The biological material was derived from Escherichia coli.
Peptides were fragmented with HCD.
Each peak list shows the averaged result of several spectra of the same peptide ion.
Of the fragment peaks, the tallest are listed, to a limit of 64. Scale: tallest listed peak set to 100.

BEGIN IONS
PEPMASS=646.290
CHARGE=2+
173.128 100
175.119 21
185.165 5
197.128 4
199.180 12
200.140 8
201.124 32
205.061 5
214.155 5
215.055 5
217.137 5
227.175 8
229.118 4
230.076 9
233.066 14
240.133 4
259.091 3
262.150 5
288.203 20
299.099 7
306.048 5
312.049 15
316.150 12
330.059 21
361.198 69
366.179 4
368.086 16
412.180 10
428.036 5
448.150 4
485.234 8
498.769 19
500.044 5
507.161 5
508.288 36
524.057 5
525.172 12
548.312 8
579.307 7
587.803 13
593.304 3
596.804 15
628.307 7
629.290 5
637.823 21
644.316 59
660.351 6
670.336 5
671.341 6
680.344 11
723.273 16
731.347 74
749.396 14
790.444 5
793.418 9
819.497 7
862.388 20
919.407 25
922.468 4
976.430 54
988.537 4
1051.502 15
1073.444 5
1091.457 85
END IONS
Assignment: SLDGGMSPADWR
Probability: 99%
Formula: C54H82N16O19S | Theoretical neutral mass: 1290.5663 Da | Bonds covered: 8 of 11 | Organism: Escherichia coli
Peaks accounted for: 173.128 [a2], 1091.457 [y10], 731.347 [y6], 361.198 [y2], 644.316 [y5], 976.430 [y9], 201.124 [b2], 919.407 [y8], 175.119 [y1], 862.388 [y7], 316.150 [b3], 412.180 [b5-H2O], 230.076 [internal DGG], 1073.444 [y10-H2O], 229.118 [internal LD], 366.179 [y6^2]